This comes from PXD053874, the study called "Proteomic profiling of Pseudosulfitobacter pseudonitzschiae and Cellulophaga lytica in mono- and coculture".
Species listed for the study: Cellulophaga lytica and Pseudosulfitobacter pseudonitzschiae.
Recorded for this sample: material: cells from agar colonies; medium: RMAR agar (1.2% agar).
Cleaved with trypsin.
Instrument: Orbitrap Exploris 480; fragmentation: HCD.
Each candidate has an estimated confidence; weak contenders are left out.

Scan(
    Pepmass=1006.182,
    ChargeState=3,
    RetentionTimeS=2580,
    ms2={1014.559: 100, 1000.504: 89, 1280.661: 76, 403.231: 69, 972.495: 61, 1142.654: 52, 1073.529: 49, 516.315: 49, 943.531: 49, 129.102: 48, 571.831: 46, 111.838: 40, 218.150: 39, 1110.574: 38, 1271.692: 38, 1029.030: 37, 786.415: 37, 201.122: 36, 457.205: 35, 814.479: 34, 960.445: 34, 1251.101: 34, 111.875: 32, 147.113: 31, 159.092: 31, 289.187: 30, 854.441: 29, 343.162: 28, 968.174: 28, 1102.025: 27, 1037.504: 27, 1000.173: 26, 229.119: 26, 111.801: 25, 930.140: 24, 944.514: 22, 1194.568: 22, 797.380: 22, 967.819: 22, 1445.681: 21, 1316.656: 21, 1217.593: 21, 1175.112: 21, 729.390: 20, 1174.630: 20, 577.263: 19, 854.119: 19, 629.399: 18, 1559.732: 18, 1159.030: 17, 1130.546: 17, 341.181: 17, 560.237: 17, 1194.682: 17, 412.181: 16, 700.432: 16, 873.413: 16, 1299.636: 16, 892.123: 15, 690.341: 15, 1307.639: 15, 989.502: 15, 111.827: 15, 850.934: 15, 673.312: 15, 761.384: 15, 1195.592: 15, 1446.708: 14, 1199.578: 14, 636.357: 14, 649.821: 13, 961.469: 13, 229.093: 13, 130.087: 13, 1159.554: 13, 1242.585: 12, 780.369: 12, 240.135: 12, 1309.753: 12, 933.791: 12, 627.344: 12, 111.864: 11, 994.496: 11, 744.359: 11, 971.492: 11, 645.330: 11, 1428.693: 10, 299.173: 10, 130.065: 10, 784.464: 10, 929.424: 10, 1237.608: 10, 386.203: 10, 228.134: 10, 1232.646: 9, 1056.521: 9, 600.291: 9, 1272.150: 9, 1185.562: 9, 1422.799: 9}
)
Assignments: 147.113: y1 +K; 218.150: y2 +A; 289.187: y3 +A; 403.231: y4 +N; 516.315: y5 +I; 629.399: y6 +I; 700.432: y7 +A; 814.479: y8 +N; 943.531: y9 +E; 1014.559: y10 +A; 1142.654: y11 +K; 571.831: y11++; 1271.692: y12 +E; 636.357: y12++; 729.390: y13++ +W; 786.415: y14++ +N; 850.934: y15++ +E; 972.495: y18++ +GSV; 1029.030: y19++ +I; 1110.574: y20++ +Y; 1174.630: y21++ +K; 1280.661: y23++ +PD; 892.123: y24+++ +N; 930.140: y25+++ +N; 229.119: b2 +DL; 343.162: b3 +N; 457.205: b4 +N; 797.380: b7 +PDK; 960.445: b8 +Y; 1073.529: b9 +I; 1130.546: b10 +G; 1217.593: b11 +S; 1316.656: b12 +V; 1445.681: b13 +E; 1559.732: b14 +N; 780.369: b14++; 873.413: b15++ +W; 1037.504: b18++ +EKA; 1102.025: b19++ +E; 1159.030: b20++ +N; 1194.568: b21++ +A; 1251.101: b22++ +I; 1307.639: b23++ +I; 129.102: y1-H2O; 130.087: y1-NH3; 386.203: y4-NH3; 627.344: y12-H2O++; 1272.150: y23-NH3++; 1199.578: b11-H2O; 600.291: b11-H2O++; 1299.636: b12-NH3; 649.821: b12-H2O++; 929.424: b16-NH3++; 1185.562: b21-H2O++; 1242.585: b22-NH3++; 201.122: a2; 1000.173: precursor-H2O+++; 1000.504: precursor-NH3+++; 228.134: internal-LN; 229.093: internal-NN; 299.173: internal-NAI; 341.181: internal-PDK; 159.092: immonium W
ID: DLNNPDKYIGSVENWEKAENAIINAAK
P(correct): 90%
PTMs: none
Elemental formula: C132H206N36O45
Cleavages seen: 24 of 26
Species: Cellulophaga lytica
Observed mass: 3015.524 Da
Order not shown by the fragments: D1-L2, P5-D6